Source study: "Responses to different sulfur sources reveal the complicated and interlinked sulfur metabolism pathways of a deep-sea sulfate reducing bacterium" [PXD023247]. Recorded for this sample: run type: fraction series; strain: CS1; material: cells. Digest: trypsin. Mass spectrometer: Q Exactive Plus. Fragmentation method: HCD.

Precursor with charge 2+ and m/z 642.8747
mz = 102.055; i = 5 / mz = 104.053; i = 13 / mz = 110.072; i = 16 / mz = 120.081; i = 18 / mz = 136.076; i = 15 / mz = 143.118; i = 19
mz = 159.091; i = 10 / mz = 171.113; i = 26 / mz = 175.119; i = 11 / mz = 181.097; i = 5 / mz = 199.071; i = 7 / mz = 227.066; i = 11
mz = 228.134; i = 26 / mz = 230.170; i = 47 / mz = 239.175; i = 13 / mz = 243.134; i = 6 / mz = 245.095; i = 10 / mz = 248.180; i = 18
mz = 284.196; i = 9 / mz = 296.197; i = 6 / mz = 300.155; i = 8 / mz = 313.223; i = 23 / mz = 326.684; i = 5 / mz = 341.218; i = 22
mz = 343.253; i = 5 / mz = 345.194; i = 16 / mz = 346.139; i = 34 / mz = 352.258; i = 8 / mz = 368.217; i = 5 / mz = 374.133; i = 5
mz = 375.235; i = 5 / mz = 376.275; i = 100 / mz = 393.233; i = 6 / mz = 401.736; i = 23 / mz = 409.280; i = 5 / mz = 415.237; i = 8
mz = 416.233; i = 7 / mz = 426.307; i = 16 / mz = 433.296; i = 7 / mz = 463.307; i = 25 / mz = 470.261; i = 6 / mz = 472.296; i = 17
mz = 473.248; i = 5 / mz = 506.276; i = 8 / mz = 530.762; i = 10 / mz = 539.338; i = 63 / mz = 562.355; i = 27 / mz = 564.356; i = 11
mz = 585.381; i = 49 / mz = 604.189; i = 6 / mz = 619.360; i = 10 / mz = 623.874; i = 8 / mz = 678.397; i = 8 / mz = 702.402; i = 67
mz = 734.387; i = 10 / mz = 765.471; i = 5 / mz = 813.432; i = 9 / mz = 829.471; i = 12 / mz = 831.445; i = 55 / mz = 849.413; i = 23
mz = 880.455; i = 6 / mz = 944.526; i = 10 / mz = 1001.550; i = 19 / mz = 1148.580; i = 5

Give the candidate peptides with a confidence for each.
1. LGLGLEYYK(+229.16) (99%)

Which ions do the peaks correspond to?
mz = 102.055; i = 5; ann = immonium E / mz = 104.053; i = 13; ann = n/a / mz = 110.072; i = 16; ann = n/a / mz = 120.081; i = 18; ann = n/a / mz = 136.076; i = 15; ann = immonium Y / mz = 143.118; i = 19; ann = a2
mz = 159.091; i = 10; ann = n/a / mz = 171.113; i = 26; ann = b2 / mz = 175.119; i = 11; ann = n/a / mz = 181.097; i = 5; ann = n/a / mz = 199.071; i = 7; ann = n/a / mz = 227.066; i = 11; ann = n/a
mz = 228.134; i = 26; ann = int(GLG) / mz = 230.170; i = 47; ann = tag ion / mz = 239.175; i = 13; ann = n/a / mz = 243.134; i = 6; ann = n/a / mz = 245.095; i = 10; ann = n/a / mz = 248.180; i = 18; ann = n/a
mz = 284.196; i = 9; ann = b3 / mz = 296.197; i = 6; ann = n/a / mz = 300.155; i = 8; ann = int(GLE) / mz = 313.223; i = 23; ann = a4 / mz = 326.684; i = 5; ann = n/a / mz = 341.218; i = 22; ann = b4
mz = 343.253; i = 5; ann = n/a / mz = 345.194; i = 16; ann = n/a / mz = 346.139; i = 34; ann = n/a / mz = 352.258; i = 8; ann = n/a / mz = 368.217; i = 5; ann = n/a / mz = 374.133; i = 5; ann = n/a
mz = 375.235; i = 5; ann = n/a / mz = 376.275; i = 100; ann = y1 / mz = 393.233; i = 6; ann = n/a / mz = 401.736; i = 23; ann = n/a / mz = 409.280; i = 5; ann = n/a / mz = 415.237; i = 8; ann = n/a
mz = 416.233; i = 7; ann = n/a / mz = 426.307; i = 16; ann = n/a / mz = 433.296; i = 7; ann = n/a / mz = 463.307; i = 25; ann = n/a / mz = 470.261; i = 6; ann = n/a / mz = 472.296; i = 17; ann = n/a
mz = 473.248; i = 5; ann = n/a / mz = 506.276; i = 8; ann = n/a / mz = 530.762; i = 10; ann = n/a / mz = 539.338; i = 63; ann = y2 / mz = 562.355; i = 27; ann = n/a / mz = 564.356; i = 11; ann = n/a
mz = 585.381; i = 49; ann = n/a / mz = 604.189; i = 6; ann = n/a / mz = 619.360; i = 10; ann = n/a / mz = 623.874; i = 8; ann = n/a / mz = 678.397; i = 8; ann = n/a / mz = 702.402; i = 67; ann = y3
mz = 734.387; i = 10; ann = n/a / mz = 765.471; i = 5; ann = n/a / mz = 813.432; i = 9; ann = y4-H2O / mz = 829.471; i = 12; ann = n/a / mz = 831.445; i = 55; ann = y4 / mz = 849.413; i = 23; ann = n/a
mz = 880.455; i = 6; ann = n/a / mz = 944.526; i = 10; ann = y5 / mz = 1001.550; i = 19; ann = y6 / mz = 1148.580; i = 5; ann = n/a

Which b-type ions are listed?
b2, b3 and b4.

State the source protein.
Glutamate synthase (DQK91_01375, A0A6P1ZLE9), residues 248 to 256.

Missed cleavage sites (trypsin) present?
No missed cleavages.

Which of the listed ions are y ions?
y1, y2, y3, y4, y5 and y6.